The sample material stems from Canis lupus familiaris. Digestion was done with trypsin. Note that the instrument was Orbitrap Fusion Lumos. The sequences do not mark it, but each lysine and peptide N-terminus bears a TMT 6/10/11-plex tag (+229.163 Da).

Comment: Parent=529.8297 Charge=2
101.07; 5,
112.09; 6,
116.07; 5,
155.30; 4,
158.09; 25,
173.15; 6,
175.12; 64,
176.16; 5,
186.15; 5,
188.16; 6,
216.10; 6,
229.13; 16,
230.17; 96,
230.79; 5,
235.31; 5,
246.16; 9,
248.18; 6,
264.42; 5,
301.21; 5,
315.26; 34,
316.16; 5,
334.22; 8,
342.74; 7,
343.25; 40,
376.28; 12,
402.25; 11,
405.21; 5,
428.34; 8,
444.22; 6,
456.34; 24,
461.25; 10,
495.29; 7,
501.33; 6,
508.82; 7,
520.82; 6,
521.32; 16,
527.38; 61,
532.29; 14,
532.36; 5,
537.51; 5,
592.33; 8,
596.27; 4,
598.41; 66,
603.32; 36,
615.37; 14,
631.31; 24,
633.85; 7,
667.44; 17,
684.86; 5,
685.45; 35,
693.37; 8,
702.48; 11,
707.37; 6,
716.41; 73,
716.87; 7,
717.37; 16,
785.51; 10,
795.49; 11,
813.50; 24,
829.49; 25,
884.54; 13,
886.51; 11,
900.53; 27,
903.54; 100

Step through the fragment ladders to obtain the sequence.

Charge 2+ and m/z 529.8297 put the neutral mass of the precursor at 1057.645 Da.

Here is the y series, read from the C-terminus and starting from water plus a proton (19.018):
y1 175.12: +156.10 = R
y2 246.16: +71.04 = A
y4 461.25: +215.09 = a mass that would fit N + T, or Q + S
y5 532.29: +71.04 = A
y6 603.32: +71.03 = A
y7 716.41: +113.09 = L/I
Remainder from the last y ion to MH+: 342.24 = L/I with the terminal +229.16

b series from the N-terminal end, starting value H+ (1.007):
b1 343.25: +342.24 = L/I with the terminal +229.16
b2 456.34: +113.09 = L/I
b3 527.38: +71.04 = A
b4 598.41: +71.03 = A
b5 685.45: +87.04 = S
b6 813.50: +128.05 = Q
b7 884.54: +71.04 = A
Remaining mass between the last b ion and MH+ - H2O: 156.10 = R

Assigned peptide LLAASQAR, theoretical mass 1057.645 Da. These steps cannot tell L from I.

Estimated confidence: high
Matched peaks:
175.12	y1
246.16	y2
461.25	y4
532.29	y5
603.32	y6
716.41	y7
343.25	b1
456.34	b2
527.38	b3
598.41	b4
685.45	b5
813.50	b6
884.54	b7
158.09	y1-NH3
229.13	y2-NH3
444.22	y4-NH3
667.44	b5-H2O
795.49	b6-H2O
315.26	a1
428.34	a2
785.51	a6
521.32	parent-NH3(2+)
216.10	internal SQ
101.07	imm Q
112.09	imm R-NH3
230.17	intact tag